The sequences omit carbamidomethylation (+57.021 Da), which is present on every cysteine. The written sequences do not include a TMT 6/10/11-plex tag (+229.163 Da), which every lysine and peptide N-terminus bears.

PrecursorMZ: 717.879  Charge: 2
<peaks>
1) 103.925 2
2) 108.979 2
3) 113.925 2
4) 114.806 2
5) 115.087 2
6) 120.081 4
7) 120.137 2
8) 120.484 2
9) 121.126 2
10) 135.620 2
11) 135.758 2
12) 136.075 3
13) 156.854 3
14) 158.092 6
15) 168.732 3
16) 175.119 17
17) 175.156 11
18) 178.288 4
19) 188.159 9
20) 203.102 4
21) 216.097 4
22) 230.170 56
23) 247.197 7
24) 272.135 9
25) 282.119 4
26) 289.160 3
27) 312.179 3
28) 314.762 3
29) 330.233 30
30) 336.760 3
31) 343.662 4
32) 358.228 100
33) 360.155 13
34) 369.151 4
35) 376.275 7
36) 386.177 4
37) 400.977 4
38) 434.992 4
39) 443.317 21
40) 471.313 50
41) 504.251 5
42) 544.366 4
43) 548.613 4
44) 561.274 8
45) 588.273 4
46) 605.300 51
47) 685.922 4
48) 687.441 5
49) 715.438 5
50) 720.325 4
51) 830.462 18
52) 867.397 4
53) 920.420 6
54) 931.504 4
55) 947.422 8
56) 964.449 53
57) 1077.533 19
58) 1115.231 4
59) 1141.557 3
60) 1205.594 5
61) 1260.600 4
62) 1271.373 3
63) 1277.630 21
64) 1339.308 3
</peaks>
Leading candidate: QIPFDTTNNR
P(correct): 99%
Mods: only the fixed ones; Elemental formula: C59[13C]4H100N17[15N]O20; Calculated mass: 1433.7466 Da; Matched intensity: 75%; Cleavages seen: 8 of 9; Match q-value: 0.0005; Observed mass: 1433.743 Da; Order taken from the database: T7-N8
Identified fragments:
<peaks>
1) 103.925 2 <none>
2) 108.979 2 <none>
3) 113.925 2 <none>
4) 114.806 2 <none>
5) 115.087 2 <none>
6) 120.081 4 <Imm-F>
7) 120.137 2 <none>
8) 120.484 2 <none>
9) 121.126 2 <none>
10) 135.620 2 <none>
11) 135.758 2 <none>
12) 136.075 3 <none>
13) 156.854 3 <none>
14) 158.092 6 <y1-NH3>
15) 168.732 3 <none>
16) 175.119 17 <y1>
17) 175.156 11 <none>
18) 178.288 4 <none>
19) 188.159 9 <none>
20) 203.102 4 <int(TT)>
21) 216.097 4 <int(TN)>
22) 230.170 56 <cleaved tag>
23) 247.197 7 <none>
24) 272.135 9 <y2-NH3>
25) 282.119 4 <none>
26) 289.160 3 <y2>
27) 312.179 3 <none>
28) 314.762 3 <none>
29) 330.233 30 <a1>
30) 336.760 3 <none>
31) 343.662 4 <none>
32) 358.228 100 <b1>
33) 360.155 13 <int(PFD)>
34) 369.151 4 <none>
35) 376.275 7 <none>
36) 386.177 4 <y3-NH3>
37) 400.977 4 <none>
38) 434.992 4 <none>
39) 443.317 21 <a2>
40) 471.313 50 <b2>
41) 504.251 5 <y4>
42) 544.366 4 <none>
43) 548.613 4 <none>
44) 561.274 8 <none>
45) 588.273 4 <y5-NH3>
46) 605.300 51 <y5>
47) 685.922 4 <none>
48) 687.441 5 <a4>
49) 715.438 5 <b4>
50) 720.325 4 <y6>
51) 830.462 18 <b5>
52) 867.397 4 <y7>
53) 920.420 6 <none>
54) 931.504 4 <b6>
55) 947.422 8 <y8-NH3>
56) 964.449 53 <y8>
57) 1077.533 19 <y9>
58) 1115.231 4 <none>
59) 1141.557 3 <none>
60) 1205.594 5 <none>
61) 1260.600 4 <none>
62) 1271.373 3 <none>
63) 1277.630 21 <none>
64) 1339.308 3 <none>
</peaks>

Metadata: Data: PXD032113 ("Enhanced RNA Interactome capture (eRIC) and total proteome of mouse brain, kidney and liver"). Sample species: Mus musculus. Recorded for this sample: strain: C57BL/6J; genotype: wild type. Proteolysis was carried out with trypsin. Acquired on Orbitrap Fusion Lumos.